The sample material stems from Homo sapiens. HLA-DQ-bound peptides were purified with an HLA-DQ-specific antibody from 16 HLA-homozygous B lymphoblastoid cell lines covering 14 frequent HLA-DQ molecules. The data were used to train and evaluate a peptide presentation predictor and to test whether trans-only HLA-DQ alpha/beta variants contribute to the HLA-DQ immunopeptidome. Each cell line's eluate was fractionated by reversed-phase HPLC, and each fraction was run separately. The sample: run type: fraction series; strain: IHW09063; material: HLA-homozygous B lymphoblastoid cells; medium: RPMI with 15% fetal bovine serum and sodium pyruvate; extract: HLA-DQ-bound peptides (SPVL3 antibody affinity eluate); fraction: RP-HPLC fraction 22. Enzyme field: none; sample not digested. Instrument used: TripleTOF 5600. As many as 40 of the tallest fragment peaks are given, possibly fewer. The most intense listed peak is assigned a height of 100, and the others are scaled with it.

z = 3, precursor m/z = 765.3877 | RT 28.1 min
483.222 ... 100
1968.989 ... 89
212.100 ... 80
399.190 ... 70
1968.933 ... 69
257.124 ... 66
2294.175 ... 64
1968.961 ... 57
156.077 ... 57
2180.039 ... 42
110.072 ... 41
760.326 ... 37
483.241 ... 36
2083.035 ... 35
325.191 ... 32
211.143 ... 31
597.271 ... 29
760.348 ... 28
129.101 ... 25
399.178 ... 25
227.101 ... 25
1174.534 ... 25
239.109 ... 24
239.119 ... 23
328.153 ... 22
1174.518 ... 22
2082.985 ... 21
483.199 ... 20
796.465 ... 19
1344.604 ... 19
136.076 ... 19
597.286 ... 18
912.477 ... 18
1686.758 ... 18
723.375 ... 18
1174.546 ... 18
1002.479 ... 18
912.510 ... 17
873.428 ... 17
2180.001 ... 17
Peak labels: 156.077 is y1+ +H, 257.124 is y2+ +T, 483.222 is y4+ +PE, 597.271 is y5+ +N, 760.326 is y6+ +Y, 873.428 is y7+ +L, 1002.479 is y8+ +E, 1174.518 is y10+ +GD, 1344.604 is y12+ +GI, 1686.758 is y15+ +DVK, 211.143 is b2+ +LP, 325.191 is b3+ +N, 723.375 is b7+, 239.109 is y2-H2O+, 328.153 is int(PET), 399.190 is int(PSVD), 110.072 is imm H, 136.076 is imm Y
Leading candidate: LPNPSVDVKGIGDELYNPETH
Assignment confidence: 0.99
Close rivals: none
Molecular formula: C101H156N26O35
Error: +8.1 ppm
Cleavages seen: 13 of 20
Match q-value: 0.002
Neutral mass: 2293.141 Da